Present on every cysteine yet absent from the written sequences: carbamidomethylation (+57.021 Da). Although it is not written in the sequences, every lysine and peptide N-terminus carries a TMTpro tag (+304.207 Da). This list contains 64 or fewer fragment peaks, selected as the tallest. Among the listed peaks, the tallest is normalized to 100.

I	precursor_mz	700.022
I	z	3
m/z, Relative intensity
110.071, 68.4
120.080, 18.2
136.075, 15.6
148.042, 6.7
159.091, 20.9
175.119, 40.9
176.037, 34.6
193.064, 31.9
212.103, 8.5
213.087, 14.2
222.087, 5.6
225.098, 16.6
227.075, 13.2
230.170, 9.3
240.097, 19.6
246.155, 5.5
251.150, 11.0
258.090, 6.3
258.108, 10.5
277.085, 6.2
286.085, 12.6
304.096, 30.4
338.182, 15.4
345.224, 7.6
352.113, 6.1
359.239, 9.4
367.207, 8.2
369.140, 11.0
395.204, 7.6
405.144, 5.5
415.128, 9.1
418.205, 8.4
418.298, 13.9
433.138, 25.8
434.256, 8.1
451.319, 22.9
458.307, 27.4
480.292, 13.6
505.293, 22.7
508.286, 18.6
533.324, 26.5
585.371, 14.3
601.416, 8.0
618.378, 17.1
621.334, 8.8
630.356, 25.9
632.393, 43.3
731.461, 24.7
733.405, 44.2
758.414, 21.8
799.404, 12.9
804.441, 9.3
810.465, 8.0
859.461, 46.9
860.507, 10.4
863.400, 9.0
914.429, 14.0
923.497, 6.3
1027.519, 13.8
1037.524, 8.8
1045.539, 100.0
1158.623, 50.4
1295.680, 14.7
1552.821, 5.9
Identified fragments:
- y1 +R, 175.119
- y4 +GAD, 418.205
- y8, 863.400
- b1 +I, 418.298
- b2 +D, 533.324
- b3 +V, 632.393
- b4 +V, 731.461
- b5 +E, 860.507
Putative peptide: IDVVEM(+15.99)LDSLMNGADR
ID confidence: possible
Other candidates: IDVVEM(+15.99)LDGLM(+15.99)QGADR [unlikely]
More than one sequence is compatible with the scan.

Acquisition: For digestion, trypsin was used. The instrument in this experiment was Orbitrap Exploris 480. Processing: isotope clusters collapsed and converted to charge 1; other peaks left as measured.